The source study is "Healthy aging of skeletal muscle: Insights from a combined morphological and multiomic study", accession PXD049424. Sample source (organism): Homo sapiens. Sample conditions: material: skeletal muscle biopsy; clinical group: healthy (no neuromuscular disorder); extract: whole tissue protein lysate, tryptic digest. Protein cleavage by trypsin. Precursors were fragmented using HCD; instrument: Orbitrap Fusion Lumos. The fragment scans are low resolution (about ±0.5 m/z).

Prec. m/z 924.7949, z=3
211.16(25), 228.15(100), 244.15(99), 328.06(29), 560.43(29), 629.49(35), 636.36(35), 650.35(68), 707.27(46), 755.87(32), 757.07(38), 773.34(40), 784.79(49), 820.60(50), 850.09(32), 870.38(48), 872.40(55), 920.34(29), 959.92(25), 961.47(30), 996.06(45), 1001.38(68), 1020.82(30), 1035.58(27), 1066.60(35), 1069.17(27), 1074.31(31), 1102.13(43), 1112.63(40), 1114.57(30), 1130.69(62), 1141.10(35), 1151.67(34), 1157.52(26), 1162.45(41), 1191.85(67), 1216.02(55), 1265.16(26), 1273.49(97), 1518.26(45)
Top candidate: VQYTAYEEGVHLVEVLYDEVAVPK plus a sodium ion in place of a proton (+21.982 Da), site not determined
Certainty: high
Source protein: Filamin-C (FLNC, Q14315); Taxon: Homo sapiens; Neutral mass: 2771.363 Da
Peak annotations:
* 244.15 = y2
* 920.34 = y8
* 959.92 = y17++
* 1141.10 = y20++
* 1191.85 = y21++
* 1273.49 = y22++
* 228.15 = b2
* 1162.45 = b10
* 650.35 = b11++
* 707.27 = b12++
* 870.38 = b15++
* 1130.69 = b19++
* 1216.02 = b21++
* 1265.16 = b22++
* 1114.57 = y10-H2O
* 211.16 = b2-NH3